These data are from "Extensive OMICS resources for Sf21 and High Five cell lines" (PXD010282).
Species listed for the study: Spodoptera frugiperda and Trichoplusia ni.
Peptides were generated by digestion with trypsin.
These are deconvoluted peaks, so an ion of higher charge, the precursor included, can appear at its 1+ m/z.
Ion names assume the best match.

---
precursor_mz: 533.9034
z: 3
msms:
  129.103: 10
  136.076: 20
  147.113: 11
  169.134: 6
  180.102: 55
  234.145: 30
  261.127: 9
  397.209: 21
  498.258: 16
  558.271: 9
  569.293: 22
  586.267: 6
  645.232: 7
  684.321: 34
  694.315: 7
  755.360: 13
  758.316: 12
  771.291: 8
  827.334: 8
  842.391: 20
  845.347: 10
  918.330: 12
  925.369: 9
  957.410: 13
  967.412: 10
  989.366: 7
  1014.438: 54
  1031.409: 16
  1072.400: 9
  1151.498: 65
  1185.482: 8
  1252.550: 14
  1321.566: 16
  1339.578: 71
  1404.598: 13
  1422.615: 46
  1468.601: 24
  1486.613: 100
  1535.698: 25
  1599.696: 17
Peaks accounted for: 147.113 -> y1 +K; 234.145 -> y2 +S; 397.209 -> y3 +Y; 498.258 -> y4 +T; 569.293 -> y5 +A; 684.321 -> y6 +D; 755.360 -> y7 +A; 842.391 -> y8 +S; 957.410 -> y9 +D; 1014.438 -> y10 +G; 1151.498 -> y11 +H; 1252.550 -> y12 +T; 1339.578 -> y13 +S; 1486.613 -> y14 +M[Oxidation]; 261.127 -> b2 +LM[Oxidation]; 586.267 -> b5 +STH; 758.316 -> b7 +GD; 845.347 -> b8 +S; 1031.409 -> b10 +AD; 129.103 -> y1-H2O; 1321.566 -> y13-H2O; 1422.615 -> y14-CH4SO; 1468.601 -> y14-H2O; 694.315 -> b7-CH4SO; 827.334 -> b8-H2O; 967.412 -> b10-CH4SO; 1185.482 -> b12-H2O; 558.271 -> a5; 1599.696 -> parent; 136.076 -> Y immonium
Leading candidate: LM[Oxidation]STHGDSADATYSK [very high]
Mods: oxidation on M2; Calculated monoisotopic mass: 1598.6883 Da; Matched intensity: 82%; Species: Trichoplusia ni; Measured neutral mass: 1598.688 Da; Order taken from the database: none